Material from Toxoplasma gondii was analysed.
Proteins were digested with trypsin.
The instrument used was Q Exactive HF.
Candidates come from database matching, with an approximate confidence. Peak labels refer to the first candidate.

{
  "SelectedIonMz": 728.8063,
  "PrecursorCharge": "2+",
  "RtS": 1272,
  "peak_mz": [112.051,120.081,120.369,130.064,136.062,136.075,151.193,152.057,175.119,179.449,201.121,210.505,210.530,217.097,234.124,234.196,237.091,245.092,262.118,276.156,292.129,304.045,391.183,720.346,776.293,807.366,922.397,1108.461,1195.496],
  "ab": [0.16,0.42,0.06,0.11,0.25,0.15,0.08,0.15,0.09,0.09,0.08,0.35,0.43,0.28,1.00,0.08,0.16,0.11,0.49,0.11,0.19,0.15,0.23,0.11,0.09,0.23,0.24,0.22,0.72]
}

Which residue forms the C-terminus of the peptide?
That is lysine (K).

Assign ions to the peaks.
[(276.156, "y2"), (391.183, "y3"), (720.346, "y6"), (807.366, "y7"), (922.397, "y8"), (1108.461, "y10"), (1195.496, "y11"), (262.118, "b2"), (245.092, "b2-NH3"), (234.124, "a2"), (292.129, "int. FSG"), (120.081, "Imm-F")]

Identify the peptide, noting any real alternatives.
NFSGEDSSEIDEK
Confidence: almost certain, 99%
Alternatives: none

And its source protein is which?
MIC2-associated protein M2AP (TGME49_214940, S8GDJ1), residues 127 to 139.